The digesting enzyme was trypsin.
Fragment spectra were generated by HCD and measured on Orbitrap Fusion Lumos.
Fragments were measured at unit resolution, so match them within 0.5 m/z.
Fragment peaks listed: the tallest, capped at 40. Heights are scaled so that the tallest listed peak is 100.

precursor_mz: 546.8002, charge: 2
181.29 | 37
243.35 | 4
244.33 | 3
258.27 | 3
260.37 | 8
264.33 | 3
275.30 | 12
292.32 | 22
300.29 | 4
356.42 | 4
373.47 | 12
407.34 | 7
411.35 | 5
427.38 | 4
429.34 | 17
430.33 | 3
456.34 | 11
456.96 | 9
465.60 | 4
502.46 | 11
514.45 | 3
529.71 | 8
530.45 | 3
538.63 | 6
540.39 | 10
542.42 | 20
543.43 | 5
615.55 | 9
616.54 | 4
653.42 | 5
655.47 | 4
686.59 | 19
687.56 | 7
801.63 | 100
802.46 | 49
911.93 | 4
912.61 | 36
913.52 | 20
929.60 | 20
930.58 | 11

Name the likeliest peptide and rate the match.
YQDALELIK
Assignment confidence: very high

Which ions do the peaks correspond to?
* 243.35 = y2-NH3
* 260.37 = y2
* 264.33 = a2
* 275.30 = b2-NH3
* 292.32 = b2
* 356.42 = y3-NH3
* 373.47 = y3
* 407.34 = b3
* 465.60 = y8 2+
* 502.46 = y4
* 615.55 = y5
* 616.54 = y5 M+1
* 686.59 = y6
* 687.56 = y6 M+1
* 801.63 = y7
* 802.46 = y7 M+1
* 912.61 = y8-NH3
* 913.52 = y8-NH3 M+1
* 929.60 = y8 or b8-NH3

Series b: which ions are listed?
b2 and b3.

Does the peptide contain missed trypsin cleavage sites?
No missed cleavages.